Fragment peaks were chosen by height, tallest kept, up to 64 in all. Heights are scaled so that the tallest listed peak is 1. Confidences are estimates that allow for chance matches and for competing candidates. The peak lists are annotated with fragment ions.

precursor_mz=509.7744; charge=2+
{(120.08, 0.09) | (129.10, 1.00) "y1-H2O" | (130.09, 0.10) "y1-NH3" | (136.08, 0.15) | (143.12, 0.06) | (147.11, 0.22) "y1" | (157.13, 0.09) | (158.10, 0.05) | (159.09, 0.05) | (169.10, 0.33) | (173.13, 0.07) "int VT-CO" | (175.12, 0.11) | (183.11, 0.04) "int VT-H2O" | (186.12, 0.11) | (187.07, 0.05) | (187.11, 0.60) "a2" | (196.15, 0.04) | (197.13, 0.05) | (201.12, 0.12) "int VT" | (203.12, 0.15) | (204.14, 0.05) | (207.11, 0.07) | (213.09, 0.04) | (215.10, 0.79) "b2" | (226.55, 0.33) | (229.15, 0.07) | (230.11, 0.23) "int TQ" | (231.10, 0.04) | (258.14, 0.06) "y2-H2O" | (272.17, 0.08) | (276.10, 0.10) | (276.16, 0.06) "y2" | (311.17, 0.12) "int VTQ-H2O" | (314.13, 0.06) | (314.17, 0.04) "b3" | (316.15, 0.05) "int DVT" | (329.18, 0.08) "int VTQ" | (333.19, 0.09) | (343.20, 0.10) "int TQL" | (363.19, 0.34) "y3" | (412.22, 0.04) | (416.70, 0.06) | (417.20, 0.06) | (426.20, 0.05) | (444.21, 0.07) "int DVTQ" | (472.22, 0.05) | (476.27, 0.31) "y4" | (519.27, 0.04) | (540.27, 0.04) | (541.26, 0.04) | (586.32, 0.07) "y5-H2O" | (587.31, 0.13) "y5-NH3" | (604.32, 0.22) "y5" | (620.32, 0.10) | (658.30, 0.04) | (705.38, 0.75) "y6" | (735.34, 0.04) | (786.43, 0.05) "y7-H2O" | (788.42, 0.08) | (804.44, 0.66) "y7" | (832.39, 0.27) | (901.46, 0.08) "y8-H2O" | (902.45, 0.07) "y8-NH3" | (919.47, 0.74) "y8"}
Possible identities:
  VDVTQLSEK (prob. 0.99)
Explained intensity: 70% | Bond coverage: 8 of 8 | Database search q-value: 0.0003 | Species: Fervidobacterium changbaicum | Stretches of unproven order: none

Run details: Sample: Fervidobacterium changbaicum. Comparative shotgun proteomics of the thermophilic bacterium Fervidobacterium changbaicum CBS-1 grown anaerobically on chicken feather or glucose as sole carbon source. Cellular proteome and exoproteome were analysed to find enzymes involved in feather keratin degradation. Sample details: strain: CBS-1; genome: CP026721. The proteins were cleaved with trypsin. Instrument = Orbitrap Exploris 480.